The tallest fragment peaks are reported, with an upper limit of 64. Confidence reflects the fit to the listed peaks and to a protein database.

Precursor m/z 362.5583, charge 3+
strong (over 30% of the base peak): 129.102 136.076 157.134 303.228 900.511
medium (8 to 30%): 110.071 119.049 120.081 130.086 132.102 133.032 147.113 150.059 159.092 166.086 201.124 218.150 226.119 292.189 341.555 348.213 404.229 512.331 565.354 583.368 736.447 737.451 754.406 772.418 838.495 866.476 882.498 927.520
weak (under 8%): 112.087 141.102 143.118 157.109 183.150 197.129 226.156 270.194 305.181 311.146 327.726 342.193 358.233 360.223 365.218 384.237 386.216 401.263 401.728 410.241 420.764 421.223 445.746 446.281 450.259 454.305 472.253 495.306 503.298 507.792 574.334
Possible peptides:
1. RLNKAVWAK [very high]
Calculated monoisotopic mass: 1084.6505 Da
Share of listed intensity explained: 32%
Backbone bonds with an ion: 7 of 8
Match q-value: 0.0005
Source protein: Large ribosomal subunit protein eL31 (RPL31, P62899)
Organism: Homo sapiens
Neutral mass: 1084.653 Da
Fragment ions: 147.113 (y1), 218.150 (y2), 404.229 (y3), 503.298 (y4), 574.334 (y5), 270.194 (b2), 384.237 (b3), 512.331 (b4), 583.368 (b5), 292.189 (b5++), 129.102 (y1-H2O), 130.086 (y1-NH3), 201.124 (y2-NH3), 386.216 (y3-H2O), 495.306 (b4-NH3), 565.354 (b5-H2O), 112.087 (immonium R-NH3), 159.092 (immonium W)

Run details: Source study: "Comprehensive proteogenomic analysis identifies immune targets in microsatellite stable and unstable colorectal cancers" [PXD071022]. Sample from Homo sapiens. Sample details: material: primary tumor tissue (colon); clinical group: colorectal adenocarcinoma; extract: HLA class I peptides (W6/32 immunoprecipitation). Keep in mind that nobody digested this sample with a protease before measuring it. Instrument = Orbitrap Ascend.